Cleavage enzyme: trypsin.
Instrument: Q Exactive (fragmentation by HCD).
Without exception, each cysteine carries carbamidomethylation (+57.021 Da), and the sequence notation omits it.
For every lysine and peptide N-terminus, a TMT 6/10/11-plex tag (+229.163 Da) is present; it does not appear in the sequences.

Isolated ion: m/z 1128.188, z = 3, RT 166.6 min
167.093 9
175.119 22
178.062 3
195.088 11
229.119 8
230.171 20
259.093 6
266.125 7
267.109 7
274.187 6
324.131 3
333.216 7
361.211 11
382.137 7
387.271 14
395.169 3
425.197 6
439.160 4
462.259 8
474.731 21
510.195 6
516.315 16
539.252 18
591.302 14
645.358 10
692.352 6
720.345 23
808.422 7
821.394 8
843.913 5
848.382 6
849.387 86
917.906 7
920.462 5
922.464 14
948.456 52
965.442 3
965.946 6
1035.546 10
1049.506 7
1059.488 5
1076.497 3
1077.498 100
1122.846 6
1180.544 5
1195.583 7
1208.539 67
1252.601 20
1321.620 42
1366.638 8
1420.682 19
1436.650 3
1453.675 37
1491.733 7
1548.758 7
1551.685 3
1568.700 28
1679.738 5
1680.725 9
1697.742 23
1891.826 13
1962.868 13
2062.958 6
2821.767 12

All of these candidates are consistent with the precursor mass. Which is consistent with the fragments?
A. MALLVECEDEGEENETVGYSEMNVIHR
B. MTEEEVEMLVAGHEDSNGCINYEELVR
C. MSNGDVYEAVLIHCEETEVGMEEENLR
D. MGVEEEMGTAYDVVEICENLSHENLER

B, i.e. MTEEEVEMLVAGHEDSNGCINYEELVR.

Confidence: secure, 99%
Matched peaks: 167.093 = internal GH-CO; 175.119 = y(1); 195.088 = internal GH; 229.119 = internal EV; 230.171 = tag ion; 259.093 = internal EE; 266.125 = internal AGH; 267.109 = internal HE; 274.187 = y(2); 324.131 = internal GHE; 333.216 = a(1); 361.211 = b(1); 382.137 = internal HED; 387.271 = y(3); 395.169 = internal AGHE; 439.160 = internal GHED; 462.259 = b(2); 516.315 = y(4); 591.302 = b(3); 645.358 = y(5); 692.352 = a(4); 720.345 = b(4); 808.422 = y(6); 821.394 = a(5); 849.387 = b(5); 917.906 = y(15) 2+; 920.462 = a(6); 922.464 = y(7); 948.456 = b(6); 965.442 = b(15) 2+; 965.946 = b(15) 2+ iso1; 1035.546 = y(8); 1049.506 = a(7); 1059.488 = b(7)-H2O; 1077.498 = b(7); 1180.544 = a(8); 1195.583 = y(9); 1208.539 = b(8); 1252.601 = y(10); 1321.620 = b(9); 1366.638 = y(11); 1420.682 = b(10); 1436.650 = y(12)-NH3; 1453.675 = y(12); 1491.733 = b(11); 1548.758 = b(12); 1551.685 = y(13)-NH3; 1568.700 = y(13); 1679.738 = y(14)-H2O; 1680.725 = y(14)-NH3; 1697.742 = y(14); 1891.826 = y(16); 1962.868 = y(17)